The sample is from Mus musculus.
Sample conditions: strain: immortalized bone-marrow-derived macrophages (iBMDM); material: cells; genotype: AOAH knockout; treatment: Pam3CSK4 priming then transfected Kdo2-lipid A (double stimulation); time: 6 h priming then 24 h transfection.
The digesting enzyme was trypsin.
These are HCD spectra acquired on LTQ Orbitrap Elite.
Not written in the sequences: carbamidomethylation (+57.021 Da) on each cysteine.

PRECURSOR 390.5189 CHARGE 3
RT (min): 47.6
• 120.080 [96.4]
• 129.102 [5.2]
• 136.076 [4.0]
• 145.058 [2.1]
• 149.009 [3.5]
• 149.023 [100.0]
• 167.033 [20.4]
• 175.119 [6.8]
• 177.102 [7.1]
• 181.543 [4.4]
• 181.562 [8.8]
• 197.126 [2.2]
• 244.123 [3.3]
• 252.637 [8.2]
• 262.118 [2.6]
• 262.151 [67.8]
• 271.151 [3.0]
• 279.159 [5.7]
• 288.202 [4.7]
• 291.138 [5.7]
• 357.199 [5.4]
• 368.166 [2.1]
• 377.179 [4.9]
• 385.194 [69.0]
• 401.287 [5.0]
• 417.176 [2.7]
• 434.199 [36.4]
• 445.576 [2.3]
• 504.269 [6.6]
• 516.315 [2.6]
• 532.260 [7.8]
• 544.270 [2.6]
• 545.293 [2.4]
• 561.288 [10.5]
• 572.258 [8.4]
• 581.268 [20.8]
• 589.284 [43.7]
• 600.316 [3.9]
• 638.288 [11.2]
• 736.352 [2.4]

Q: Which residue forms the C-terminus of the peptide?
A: Arginine, R.

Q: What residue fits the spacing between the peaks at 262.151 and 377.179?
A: Spacing 115.028 -> aspartate (D), residue mass 115.027.

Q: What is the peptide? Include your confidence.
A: RGGNFGFGDSR
Certainty: firm, 99%
Other contenders: none found

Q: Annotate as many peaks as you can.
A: 120.08 [imm F]; 385.19 [b4]; 262.15 [y2]; 589.28 [b6]; 434.20 [y4]; 581.27 [y5]; 638.29 [y6]; 561.29 [a6]; 572.26 [b6-NH3]; 532.26 [b5]; 175.12 [y1]; 504.27 [a5]; 291.14 [y5++]; 357.20 [a4]; 377.18 [y3]; 271.15 [b3]; 417.18 [y4-NH3]; 262.12 [internal NF]; 736.35 [b7]; 368.17 [b4-NH3]

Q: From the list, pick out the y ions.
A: y1, y2, y3, y4, y5 and y6.

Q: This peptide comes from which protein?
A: Heterogeneous nuclear ribonucleoproteins A2/B1 (Hnrnpa2b1, O88569), residues 203 to 213.

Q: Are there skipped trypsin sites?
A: Yes, 1; the enzyme did not cut after R1.

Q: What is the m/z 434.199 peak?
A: That peak, m/z 434.199, is y4: the last 4 residues (GDSR), charge 1+.